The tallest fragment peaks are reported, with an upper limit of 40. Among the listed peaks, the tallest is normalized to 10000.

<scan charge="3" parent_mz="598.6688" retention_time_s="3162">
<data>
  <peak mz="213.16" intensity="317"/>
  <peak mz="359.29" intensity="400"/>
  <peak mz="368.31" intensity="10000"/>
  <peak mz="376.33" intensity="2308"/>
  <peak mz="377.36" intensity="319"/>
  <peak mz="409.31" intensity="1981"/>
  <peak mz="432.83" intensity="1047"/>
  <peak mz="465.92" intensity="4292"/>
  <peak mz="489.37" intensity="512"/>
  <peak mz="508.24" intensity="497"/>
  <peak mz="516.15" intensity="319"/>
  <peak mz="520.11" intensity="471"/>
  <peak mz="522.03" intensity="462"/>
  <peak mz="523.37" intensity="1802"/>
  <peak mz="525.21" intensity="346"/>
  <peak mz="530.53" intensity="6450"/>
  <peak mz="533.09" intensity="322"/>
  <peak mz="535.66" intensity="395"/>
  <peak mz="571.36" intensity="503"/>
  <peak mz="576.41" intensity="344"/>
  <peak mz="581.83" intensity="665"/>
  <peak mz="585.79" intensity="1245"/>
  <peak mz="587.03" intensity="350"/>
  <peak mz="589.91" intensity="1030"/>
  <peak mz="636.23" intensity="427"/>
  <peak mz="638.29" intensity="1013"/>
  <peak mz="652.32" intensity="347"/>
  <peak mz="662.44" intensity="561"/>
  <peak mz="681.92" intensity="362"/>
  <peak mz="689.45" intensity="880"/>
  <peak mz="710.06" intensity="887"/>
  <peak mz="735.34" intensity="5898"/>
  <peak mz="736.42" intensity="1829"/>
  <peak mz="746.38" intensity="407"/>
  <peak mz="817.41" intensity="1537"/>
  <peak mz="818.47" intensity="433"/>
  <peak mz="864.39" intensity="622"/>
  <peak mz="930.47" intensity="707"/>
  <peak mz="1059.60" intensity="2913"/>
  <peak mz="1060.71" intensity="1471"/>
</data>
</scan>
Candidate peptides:
#1 (+229.16)-PAFSNALEPDFK(+229.16) (0.99)
Mods: a TMT 6/10/11-plex tag on the N-terminus and a TMT 6/10/11-plex tag on K12
Formula: C78[13C]8H130N16[15N]2O23
Calculated monoisotopic mass: 1792.9765 Da
Error: +4.5 ppm
Cleavages seen: 8 of 11
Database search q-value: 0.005
From protein: Dystroglycan 1 (DAG1, Q14118)
Location: 690-701
Protein's organism: Homo sapiens
Order taken from the database: P1-S4
Annotation: {"y1+": 376.33, "y2+": 523.37, "y3+": 638.29, "y4+": 735.34, "y4++": 368.31, "y5+": 864.39, "y5++": 432.83, "y6++": 489.37, "y8++": 581.83, "b5+": 746.38, "b6+": 817.41, "b6++": 409.31, "b7+": 930.47, "b7++": 465.92, "b8+": 1059.60, "b8++": 530.53, "b10++": 636.23, "b11++": 710.06, "y1+ isotope": 377.36, "y4+ isotope": 736.42, "b6+ isotope": 818.47, "b8+ isotope": 1060.71}

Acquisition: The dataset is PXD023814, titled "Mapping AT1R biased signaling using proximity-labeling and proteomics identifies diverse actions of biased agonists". Sample species: Homo sapiens. Doxycycline-induced AT1R-APEX cells, biotin-phenol/H2O2 labeling, TCA precipitation, streptavidin enrichment, LysC/trypsin on-bead digestion, SL-TMT labeling and pooling, Sep-Pak C18; Orbitrap Fusion / Fusion Lumos LC-MS/MS. Recorded for this sample: material: cells (streptavidin-enriched proximity-labeled proteins); genotype: doxycycline-inducible AT1R-APEX overexpression; extract: biotin-streptavidin enrichment; method: TMT multiplexed labeling, Orbitrap. Protease for the digest: trypsin. The fragmentation method was CID. Fragment m/z values are accurate only to about 0.5.